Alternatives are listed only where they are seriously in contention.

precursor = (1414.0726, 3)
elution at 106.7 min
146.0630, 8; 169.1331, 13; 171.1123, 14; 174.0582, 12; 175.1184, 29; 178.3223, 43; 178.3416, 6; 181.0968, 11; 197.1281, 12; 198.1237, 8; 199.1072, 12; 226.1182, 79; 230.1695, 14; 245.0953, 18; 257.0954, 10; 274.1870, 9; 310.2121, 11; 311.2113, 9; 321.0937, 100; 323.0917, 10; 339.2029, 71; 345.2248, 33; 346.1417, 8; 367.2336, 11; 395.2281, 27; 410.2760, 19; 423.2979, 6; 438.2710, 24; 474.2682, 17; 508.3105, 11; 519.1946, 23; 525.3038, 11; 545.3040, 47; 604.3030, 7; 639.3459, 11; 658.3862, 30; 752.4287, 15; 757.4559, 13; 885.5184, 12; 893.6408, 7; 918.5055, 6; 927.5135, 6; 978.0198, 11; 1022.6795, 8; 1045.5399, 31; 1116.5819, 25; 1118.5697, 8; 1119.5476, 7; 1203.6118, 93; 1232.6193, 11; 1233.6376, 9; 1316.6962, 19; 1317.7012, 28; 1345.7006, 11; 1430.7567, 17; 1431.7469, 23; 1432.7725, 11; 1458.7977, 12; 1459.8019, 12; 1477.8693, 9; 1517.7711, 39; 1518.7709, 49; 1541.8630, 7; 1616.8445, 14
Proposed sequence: (+42.01)-MM(+15.99)PTPVILLK(+229.16)EGTDSSQGIPQLVSNISAC(+57.02)QVIAEAVR
Estimated probability: 0.95
Next best: (+42.01)-M(+15.99)MPTPVILLK(+229.16)EGTDSSQGIPQLVSNISAC(+57.02)QVIAEAVR (prob. 0.05)
Too few site-determining ions to place the modification firmly.
Molecular formula: C180[13C]4H312N47[15N]O59S3
Calculated monoisotopic mass: 4239.2156 Da
Explained intensity: 80%
Protein: T-complex protein 1 subunit eta (CCT7, Q99832)
Position in protein: 1-37
Taxon: Homo sapiens
Measured neutral mass: 4239.196 Da
Fragment matches (best match):
| m/z | ion |
|---|---|
| 146.0630 | a1 |
| 169.1331 | int. PV-CO |
| 171.1123 | int. GI |
| 174.0582 | b1 |
| 175.1184 | y1 |
| 181.0968 | int. PT-H2O |
| 197.1281 | int. PV |
| 198.1237 | int. PQ-CO |
| 199.1072 | int. PT |
| 226.1182 | int. PQ |
| 230.1695 | whole tag |
| 245.0953 | int. M(+15.99)P |
| 257.0954 | b2-CH4SO |
| 274.1870 | y2 |
| 310.2121 | int. PVI |
| 321.0937 | b2 |
| 339.2029 | int. IPQ |
| 345.2248 | y3 |
| 346.1417 | int. M(+15.99)PT |
| 395.2281 | int. PTPV |
| 423.2979 | int. PVIL |
| 438.2710 | int. PQLV |
| 474.2682 | y4 |
| 508.3105 | int. PTPVI |
| 519.1946 | b4 |
| 525.3038 | int. PQLVS |
| 545.3040 | y5 |
| 639.3459 | int. PQLVSN |
| 658.3862 | y6 |
| 757.4559 | y7 |
| 885.5184 | y8 |
| 893.6408 | int. PVILLK(+229.16) |
| 978.0198 | y18(2+) |
| 1045.5399 | y9 |
| 1116.5819 | y10 |
| 1203.6118 | y11 |
| 1316.6962 | y12 |
| 1317.7012 | y12 iso1 |
| 1430.7567 | y13 |
| 1517.7711 | y14 |
| 1518.7709 | y14 iso1 |
| 1616.8445 | y15 |

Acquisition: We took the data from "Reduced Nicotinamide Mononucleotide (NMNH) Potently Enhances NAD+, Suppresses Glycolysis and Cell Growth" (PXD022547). Organism: Homo sapiens. Conditions of this sample: material: cultured cells. Protease for the digest: trypsin. Run on Orbitrap Fusion Lumos, fragmented with HCD.